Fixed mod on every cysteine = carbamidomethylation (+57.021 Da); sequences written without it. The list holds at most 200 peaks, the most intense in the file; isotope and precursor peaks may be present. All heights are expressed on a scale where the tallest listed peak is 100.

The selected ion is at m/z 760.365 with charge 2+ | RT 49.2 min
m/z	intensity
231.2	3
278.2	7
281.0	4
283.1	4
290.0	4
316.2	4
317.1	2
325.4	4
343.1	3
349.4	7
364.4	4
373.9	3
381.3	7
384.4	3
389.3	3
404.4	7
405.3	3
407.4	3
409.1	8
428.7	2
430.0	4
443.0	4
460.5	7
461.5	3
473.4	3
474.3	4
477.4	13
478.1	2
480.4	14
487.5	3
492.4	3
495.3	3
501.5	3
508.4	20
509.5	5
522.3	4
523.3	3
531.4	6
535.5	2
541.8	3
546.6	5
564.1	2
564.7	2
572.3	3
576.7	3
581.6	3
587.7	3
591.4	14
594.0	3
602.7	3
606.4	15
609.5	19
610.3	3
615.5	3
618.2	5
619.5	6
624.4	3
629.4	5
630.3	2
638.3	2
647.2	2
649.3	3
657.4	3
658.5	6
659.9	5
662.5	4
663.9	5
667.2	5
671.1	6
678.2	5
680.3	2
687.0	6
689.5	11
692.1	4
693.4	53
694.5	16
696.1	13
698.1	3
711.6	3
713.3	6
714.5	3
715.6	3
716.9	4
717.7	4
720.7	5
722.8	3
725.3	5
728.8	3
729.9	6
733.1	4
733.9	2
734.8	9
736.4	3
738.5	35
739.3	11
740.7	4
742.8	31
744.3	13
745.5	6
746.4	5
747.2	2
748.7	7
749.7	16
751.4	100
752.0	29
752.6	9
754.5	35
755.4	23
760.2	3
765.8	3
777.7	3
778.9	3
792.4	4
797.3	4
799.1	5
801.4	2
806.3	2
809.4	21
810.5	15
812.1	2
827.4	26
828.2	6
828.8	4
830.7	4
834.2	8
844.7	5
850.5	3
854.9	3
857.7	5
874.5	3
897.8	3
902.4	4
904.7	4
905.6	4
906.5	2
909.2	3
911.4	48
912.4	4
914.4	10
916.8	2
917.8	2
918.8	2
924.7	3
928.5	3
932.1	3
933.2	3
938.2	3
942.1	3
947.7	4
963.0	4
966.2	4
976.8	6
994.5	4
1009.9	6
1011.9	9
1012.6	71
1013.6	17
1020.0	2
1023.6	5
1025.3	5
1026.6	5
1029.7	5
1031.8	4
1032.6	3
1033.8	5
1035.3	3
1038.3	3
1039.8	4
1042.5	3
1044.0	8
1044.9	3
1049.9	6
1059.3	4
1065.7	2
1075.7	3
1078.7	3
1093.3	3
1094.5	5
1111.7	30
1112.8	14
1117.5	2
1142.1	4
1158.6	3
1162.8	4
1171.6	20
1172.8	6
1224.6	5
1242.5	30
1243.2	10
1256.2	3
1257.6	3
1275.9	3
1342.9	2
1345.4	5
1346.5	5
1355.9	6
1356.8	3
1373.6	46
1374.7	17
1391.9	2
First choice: GFGFVTFASEQAMK (firm)
Mods: none
Formula: C70H102N16O20S
Monoisotopic mass: 1518.7177 Da
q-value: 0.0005
Measured neutral mass: 1518.715 Da
Order taken from the database: G1-F4, F7-A8
Peak labels:
278.2: y2
477.4: y4
480.4: a5
508.4: b5
509.5: b5 M+1
591.4: b6-H2O
606.4: y5
609.5: b6
693.4: y6
694.5: y6 M+1
738.5: b7-H2O
739.3: b7-H2O M+1
751.4: prec-H2O^2
809.4: b8-H2O
827.4: b8
828.2: b8 M+1
911.4: y8
912.4: y8 M+1
914.4: b9
1012.6: y9
1013.6: y9 M+1
1111.7: y10
1112.8: y10 M+1
1171.6: b11
1172.8: b11 M+1
1242.5: b12
1373.6: b13
1374.7: b13 M+1

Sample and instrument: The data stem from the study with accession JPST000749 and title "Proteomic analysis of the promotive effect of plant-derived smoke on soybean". Conditions of this sample: organism: Glycine max (soybean). The enzyme used for digestion was trypsin. MS used: LTQ Orbitrap. Fragment tolerance: 0.5 m/z.